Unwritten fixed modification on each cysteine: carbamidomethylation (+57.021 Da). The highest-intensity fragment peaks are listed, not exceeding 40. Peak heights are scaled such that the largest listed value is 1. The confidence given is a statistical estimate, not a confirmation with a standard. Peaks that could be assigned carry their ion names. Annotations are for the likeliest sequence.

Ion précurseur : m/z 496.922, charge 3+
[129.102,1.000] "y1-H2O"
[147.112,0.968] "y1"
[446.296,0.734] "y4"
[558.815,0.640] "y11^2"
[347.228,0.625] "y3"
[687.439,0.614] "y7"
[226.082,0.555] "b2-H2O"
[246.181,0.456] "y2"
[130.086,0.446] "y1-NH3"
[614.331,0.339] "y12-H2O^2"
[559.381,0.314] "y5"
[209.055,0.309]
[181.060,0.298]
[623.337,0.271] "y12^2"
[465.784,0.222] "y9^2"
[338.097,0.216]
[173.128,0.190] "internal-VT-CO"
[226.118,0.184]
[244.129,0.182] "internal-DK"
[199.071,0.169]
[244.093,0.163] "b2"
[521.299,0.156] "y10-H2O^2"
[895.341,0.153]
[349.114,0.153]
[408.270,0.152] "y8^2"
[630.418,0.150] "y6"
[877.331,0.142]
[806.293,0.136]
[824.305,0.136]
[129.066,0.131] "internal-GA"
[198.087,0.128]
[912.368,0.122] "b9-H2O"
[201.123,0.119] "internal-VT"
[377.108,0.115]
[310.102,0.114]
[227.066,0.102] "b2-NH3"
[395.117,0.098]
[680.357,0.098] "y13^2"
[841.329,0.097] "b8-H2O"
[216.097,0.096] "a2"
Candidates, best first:
1. ENEGEDKGAIVTVK [0.99]
Modifications: none
Formula: C62H105N17O25
Explained intensity: 79%
Species: Glycine max
Specificity: one end was not made by the enzyme
Residues the ladder does not order: G4-E5

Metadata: Recorded for this sample: organism: Glycine max; material: soybean protein isolate; extract: alkaline extraction, acid precipitation, soluble at pH 7.2, ultrafiltration 3 kDa. For digestion, trypsin was used. Acquired on Orbitrap Exploris 480 with HCD.